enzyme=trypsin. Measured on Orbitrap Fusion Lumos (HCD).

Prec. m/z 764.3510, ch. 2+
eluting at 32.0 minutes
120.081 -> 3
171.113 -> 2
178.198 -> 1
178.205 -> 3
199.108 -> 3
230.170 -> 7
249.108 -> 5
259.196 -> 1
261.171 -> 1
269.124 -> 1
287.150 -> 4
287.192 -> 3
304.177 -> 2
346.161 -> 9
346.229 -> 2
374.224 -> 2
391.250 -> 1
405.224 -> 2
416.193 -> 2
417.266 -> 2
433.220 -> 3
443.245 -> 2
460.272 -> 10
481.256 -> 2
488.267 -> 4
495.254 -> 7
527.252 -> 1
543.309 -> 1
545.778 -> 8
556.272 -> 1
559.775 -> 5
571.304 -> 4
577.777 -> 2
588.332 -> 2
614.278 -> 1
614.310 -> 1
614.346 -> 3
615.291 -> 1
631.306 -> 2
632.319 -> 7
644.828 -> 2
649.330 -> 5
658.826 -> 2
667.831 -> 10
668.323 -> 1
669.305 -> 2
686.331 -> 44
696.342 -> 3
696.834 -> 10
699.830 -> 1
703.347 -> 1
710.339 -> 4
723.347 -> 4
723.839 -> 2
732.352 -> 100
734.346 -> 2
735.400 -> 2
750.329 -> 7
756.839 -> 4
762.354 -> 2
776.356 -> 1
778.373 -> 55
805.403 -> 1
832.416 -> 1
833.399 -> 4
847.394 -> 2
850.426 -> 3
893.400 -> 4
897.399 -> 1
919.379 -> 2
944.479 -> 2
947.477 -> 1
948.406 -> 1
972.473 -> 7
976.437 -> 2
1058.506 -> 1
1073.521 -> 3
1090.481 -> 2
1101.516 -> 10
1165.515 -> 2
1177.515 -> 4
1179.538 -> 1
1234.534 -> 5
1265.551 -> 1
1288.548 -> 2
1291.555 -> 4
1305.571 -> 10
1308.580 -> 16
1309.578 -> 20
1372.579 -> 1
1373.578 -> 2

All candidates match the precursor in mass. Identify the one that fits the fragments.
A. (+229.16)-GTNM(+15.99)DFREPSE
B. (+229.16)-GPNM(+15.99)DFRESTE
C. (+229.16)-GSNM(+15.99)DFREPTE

The answer is (+229.16)-GSNM(+15.99)DFREPTE, option C.

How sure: very strong
Fragment annotation: 120.081 (immonium F), 230.170 (tag ion), 249.108 (y2), 259.196 (a1), 287.192 (b1), 346.161 (y3), 346.229 (a2), 374.224 (b2), 433.220 (internal FRE), 460.272 (a3), 488.267 (b3), 527.252 (b7²⁺), 571.304 (b4-CH4SO), 614.278 (y5-NH3), 631.306 (y5), 686.331 (b5-CH4SO), 732.352 (precursor-CH4SO²⁺), 750.329 (b5), 778.373 (y6), 833.399 (b6-CH4SO), 893.400 (y7), 897.399 (b6), 976.437 (y8-CH4SO), 1090.481 (y9-CH4SO), 1165.515 (b8-NH3), 1177.515 (y10-CH4SO)